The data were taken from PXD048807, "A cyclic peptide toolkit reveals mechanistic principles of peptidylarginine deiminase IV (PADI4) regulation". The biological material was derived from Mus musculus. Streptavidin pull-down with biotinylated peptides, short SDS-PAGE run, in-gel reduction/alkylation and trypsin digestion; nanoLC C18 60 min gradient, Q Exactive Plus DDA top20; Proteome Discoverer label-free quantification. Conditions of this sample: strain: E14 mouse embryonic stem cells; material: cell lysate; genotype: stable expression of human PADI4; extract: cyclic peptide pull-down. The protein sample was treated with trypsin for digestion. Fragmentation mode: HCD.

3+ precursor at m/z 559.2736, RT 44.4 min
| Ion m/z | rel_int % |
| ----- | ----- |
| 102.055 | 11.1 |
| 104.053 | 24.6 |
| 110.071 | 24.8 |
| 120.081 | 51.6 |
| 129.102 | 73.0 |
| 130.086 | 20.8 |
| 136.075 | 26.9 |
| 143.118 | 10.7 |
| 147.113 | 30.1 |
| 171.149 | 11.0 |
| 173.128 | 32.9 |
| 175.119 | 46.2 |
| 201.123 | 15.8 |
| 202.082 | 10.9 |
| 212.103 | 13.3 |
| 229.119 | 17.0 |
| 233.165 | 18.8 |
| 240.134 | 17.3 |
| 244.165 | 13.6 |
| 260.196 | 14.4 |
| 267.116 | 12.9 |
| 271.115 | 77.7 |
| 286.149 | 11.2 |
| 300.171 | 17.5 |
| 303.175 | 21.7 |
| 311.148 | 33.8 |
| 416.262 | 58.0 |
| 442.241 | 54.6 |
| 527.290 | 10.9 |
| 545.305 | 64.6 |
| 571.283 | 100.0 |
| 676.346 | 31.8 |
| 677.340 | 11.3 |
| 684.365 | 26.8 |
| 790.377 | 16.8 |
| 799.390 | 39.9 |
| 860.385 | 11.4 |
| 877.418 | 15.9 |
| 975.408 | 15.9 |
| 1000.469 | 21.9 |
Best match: RIGDELDSNMELQR
Assignment confidence: 0.99
Could also be: n/a
Calculated mass: 1674.7995 Da
Error: -0.3 ppm
Matched intensity: 55%
Cleavages seen: 10 of 13
Source protein: Apoptosis regulator BAX (Bax, Q07813)
Protein positions: 65-78
Precursor neutral mass: 1674.799 Da
Order not shown by the fragments: R1-D4
Fragment annotation: immonium E at 102.055, immonium M at 104.053, y1 at 175.119, int LD-CO at 201.123, int SN at 202.082, int LD at 229.119, b5++ at 286.149, y2 at 303.175, y3 at 416.262, b4 at 442.241, y4-H2O at 527.290, y4 at 545.305, b5 at 571.283, y5 at 676.346, b6 at 684.365, y6 at 790.377, b7 at 799.390, y7-NH3 at 860.385, y7 at 877.418, y8-NH3 at 975.408, b9 at 1000.469